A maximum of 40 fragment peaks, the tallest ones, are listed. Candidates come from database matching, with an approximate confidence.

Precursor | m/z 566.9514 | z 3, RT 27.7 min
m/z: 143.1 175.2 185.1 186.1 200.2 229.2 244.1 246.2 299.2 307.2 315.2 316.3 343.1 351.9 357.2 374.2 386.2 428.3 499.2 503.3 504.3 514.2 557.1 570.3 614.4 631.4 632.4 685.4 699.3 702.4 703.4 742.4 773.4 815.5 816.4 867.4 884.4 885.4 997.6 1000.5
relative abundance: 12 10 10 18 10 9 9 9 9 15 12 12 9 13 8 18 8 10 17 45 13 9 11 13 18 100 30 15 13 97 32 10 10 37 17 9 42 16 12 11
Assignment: AALDQAEGQLAQEQAR (high, 99%)
Formula: C69H115N23O27
Theoretical neutral mass: 1697.8333 Da
Error: -0.5 ppm
Backbone bonds with an ion: 11 of 15
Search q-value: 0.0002
Protein: Efflux transporter, RND family, MFP subunit (DVU_0060, Q72G03)
Protein positions: 104-119
Marked peaks: 143.1 (b2), 175.2 (y1), 229.2 (y2-NH3), 246.2 (y2), 351.9 (y6^2), 357.2 (y3-NH3), 374.2 (y3), 499.2 (b5), 503.3 (y4), 504.3 (y4 isotope), 570.3 (b6), 614.4 (y5-NH3), 631.4 (y5), 632.4 (y5 isotope), 685.4 (y6-NH3), 699.3 (b7), 702.4 (y6), 703.4 (y6 isotope), 815.5 (y7), 816.4 (y7 isotope), 867.4 (b9-NH3), 884.4 (b9), 885.4 (b9 isotope), 997.6 (b10), 1000.5 (y9)

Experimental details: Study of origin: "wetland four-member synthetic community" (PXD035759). Conditions of this sample: organism: Ruminiclostridium cellulolyticum + Desulfovibrio vulgaris + Methanospirillum hungatei + Methanosaeta concilii; strain: H10 + Hildenborough + JF-1 + GP6; material: cells (quad-culture cell pellet); medium: modified VM medium with 10 g/L cellulose. Proteolysis: trypsin. Instrument: LTQ Orbitrap Elite, HCD. Fragments were measured at unit resolution, so match them within 0.5 m/z.